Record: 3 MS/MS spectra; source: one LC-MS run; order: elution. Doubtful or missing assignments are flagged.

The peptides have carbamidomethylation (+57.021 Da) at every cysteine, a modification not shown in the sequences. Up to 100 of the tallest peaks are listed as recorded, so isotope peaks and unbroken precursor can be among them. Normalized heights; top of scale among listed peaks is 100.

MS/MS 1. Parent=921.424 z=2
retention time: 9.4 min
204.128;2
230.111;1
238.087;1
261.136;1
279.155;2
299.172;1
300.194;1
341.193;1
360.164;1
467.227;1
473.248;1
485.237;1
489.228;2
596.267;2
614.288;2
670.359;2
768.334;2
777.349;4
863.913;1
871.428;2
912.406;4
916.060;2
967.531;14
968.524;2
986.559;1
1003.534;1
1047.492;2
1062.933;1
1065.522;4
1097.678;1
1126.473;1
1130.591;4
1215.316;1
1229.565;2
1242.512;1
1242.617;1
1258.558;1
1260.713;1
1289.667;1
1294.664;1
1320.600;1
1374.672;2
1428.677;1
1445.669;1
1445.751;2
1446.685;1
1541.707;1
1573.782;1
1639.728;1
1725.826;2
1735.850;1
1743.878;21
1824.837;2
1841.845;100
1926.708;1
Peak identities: 768.334 y7 | 1065.522 y10 | 299.172 b3 | 485.237 b5 | 614.288 b6 | 777.349 b7 | 670.359 y7-H3PO4 | 967.531 y10-H3PO4 | 1047.492 y10-H2O | 1130.591 y11-H3PO4 | 1374.672 y13-H3PO4 | 1573.782 y15-H3PO4 | 467.227 b5-H2O | 596.267 b6-H2O | 912.406 parent-H2O++ | 1841.845 parent
Ranking:
#1 GLQADEYPSLRPSGS[+79.9663]GK - about even
#2 GLQADEYPSLRPS[+79.9663]GSGK - less likely
Precursor neutral mass: 1840.833 Da

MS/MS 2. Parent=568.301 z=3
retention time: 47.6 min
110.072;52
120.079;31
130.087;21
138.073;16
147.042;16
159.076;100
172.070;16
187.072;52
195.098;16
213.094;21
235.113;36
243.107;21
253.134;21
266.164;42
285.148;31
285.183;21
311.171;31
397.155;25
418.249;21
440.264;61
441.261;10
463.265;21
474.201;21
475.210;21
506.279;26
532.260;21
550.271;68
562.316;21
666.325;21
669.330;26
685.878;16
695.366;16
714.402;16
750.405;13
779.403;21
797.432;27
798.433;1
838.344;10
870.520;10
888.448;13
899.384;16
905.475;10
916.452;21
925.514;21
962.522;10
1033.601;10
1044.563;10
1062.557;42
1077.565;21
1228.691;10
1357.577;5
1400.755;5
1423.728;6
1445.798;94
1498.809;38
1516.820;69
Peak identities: 440.264 y4 | 797.432 y7 | 925.514 y8 | 463.265 y8++ | 1062.557 y9 | 1445.798 y13 | 1516.820 y14 | 506.279 y14+++ | 187.072 b2 | 130.087 y1-NH3 | 266.164 y2-H2O | 666.325 y6-H2O | 779.403 y7-H2O | 1044.563 y9-H2O | 685.878 y12-H2O++ | 714.402 y13-H2O++ | 1498.809 y14-H2O | 750.405 y14-NH3++ | 159.076 a2 | 110.072 immonium H | 798.433 y7 iso1
Ranking:
#1 DAAGNLVHKLEDVGHK - highly likely
Monoisotopic mass: 1701.8798 Da
Cleavages seen: 6 of 15
Precursor neutral mass: 1701.881 Da
Residues the ladder does not order: D1-A2, G4-V7, L10-D12, V13-K16

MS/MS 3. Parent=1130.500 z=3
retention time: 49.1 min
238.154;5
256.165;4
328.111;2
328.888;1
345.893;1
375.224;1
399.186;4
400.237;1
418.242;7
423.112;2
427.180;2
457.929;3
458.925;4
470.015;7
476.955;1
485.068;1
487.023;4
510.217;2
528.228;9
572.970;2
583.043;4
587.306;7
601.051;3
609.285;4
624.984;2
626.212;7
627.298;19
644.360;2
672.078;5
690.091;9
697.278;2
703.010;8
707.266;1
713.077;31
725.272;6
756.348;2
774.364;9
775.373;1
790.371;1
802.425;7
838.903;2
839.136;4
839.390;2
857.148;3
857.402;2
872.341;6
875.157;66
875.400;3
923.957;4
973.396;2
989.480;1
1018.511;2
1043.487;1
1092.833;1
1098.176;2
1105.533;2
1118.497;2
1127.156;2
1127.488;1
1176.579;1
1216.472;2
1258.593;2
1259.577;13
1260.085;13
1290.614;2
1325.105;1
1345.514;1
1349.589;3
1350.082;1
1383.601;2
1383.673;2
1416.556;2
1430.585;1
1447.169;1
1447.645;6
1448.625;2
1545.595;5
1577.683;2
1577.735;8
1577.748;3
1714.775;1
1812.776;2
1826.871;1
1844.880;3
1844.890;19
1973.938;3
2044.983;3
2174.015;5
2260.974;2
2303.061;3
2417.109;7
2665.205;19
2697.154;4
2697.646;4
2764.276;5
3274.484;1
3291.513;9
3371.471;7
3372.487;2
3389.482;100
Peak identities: 375.224 y3 | 587.306 y5 | 802.425 y7 | 1018.511 y9 | 1105.533 y10 | 1176.579 y11 | 1290.614 y12 | 1577.735 y15 | 838.903 y16++ | 1844.890 y18 | 1973.938 y19 | 2044.983 y20 | 2174.015 y21 | 2303.061 y22 | 2417.109 y23 | 1259.577 y24++ | 2665.205 y25 | 2764.276 y26 | 1447.169 y27++ | 626.212 b5 | 725.272 b6 | 872.341 b7 | 973.396 b8 | 1216.472 b10 | 1345.514 b11 | 1416.556 b12 | 1545.595 b13 | 1812.776 b16 | 1826.871 y18-H2O | 399.186 b4-H3PO4 | 528.228 b5-H3PO4 | 627.298 b6-H3PO4 | 707.266 b6-H2O | 774.364 b7-H3PO4 | 875.400 b8-H3PO4 | 1118.497 b10-H3PO4 | 1447.645 b13-H3PO4 | 1714.775 b16-H3PO4 | 697.278 a6 | 3389.482 parent | 427.180 int. EAEP | 775.373 b7-H3PO4 iso1 | 1260.085 y24++ iso1
Ranking:
#1 S[+79.9663]LSEEVFTNEEAEPAVGTENASTDSKPDEVK - more likely than not
#2 SLS[+79.9663]EEVFTNEEAEPAVGTENASTDSKPDEVK - less likely
Precursor neutral mass: 3388.478 Da

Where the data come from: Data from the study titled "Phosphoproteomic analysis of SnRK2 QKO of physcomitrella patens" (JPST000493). The proteins were cleaved with trypsin. Data were collected on TripleTOF 5600.